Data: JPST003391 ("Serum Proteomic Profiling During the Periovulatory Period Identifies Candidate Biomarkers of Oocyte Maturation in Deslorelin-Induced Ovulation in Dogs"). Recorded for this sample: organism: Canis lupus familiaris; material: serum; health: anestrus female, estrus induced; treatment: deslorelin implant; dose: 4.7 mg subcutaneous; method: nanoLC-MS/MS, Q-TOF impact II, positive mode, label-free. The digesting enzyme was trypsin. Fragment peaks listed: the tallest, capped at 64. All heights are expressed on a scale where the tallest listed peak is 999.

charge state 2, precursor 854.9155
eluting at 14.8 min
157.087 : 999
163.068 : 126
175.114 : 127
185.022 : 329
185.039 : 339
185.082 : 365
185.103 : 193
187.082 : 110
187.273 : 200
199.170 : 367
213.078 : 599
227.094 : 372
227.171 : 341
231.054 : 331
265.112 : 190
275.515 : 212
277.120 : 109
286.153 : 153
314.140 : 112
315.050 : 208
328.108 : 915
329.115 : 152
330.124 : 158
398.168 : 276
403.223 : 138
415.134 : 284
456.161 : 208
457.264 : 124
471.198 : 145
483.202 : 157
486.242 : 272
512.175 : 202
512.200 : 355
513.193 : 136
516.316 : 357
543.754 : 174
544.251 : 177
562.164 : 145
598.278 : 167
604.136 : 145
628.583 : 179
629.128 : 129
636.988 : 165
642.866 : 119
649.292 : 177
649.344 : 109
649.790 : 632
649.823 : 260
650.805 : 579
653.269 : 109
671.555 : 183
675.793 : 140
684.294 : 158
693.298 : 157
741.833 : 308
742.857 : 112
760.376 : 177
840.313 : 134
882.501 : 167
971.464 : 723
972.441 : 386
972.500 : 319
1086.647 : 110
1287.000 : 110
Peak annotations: {"y3 +VER": 403.223, "y4 +I": 516.316, "y6 +ED": 760.376, "y8 +PN": 971.464, "y8 2+": 486.242, "y9 2+ +D": 543.754, "y11 2+ +PD": 649.790, "y12 2+ +S": 693.298, "y13 2+ +P": 741.833, "b2 +II": 227.171, "y2-H2O": 286.153, "y12-H2O 2+": 684.294, "internal PDD": 328.108, "y9 2+ iso1": 544.251}
Hits: {"IIPSPDDPNEDIVER": "very high, 99%"}
Modified residues: none
Formula: C73H117N19O28
Backbone bonds with an ion: 8 of 14
Residues whose order the peaks leave open: P5-D6, P8-N9, E10-D11, V13-R15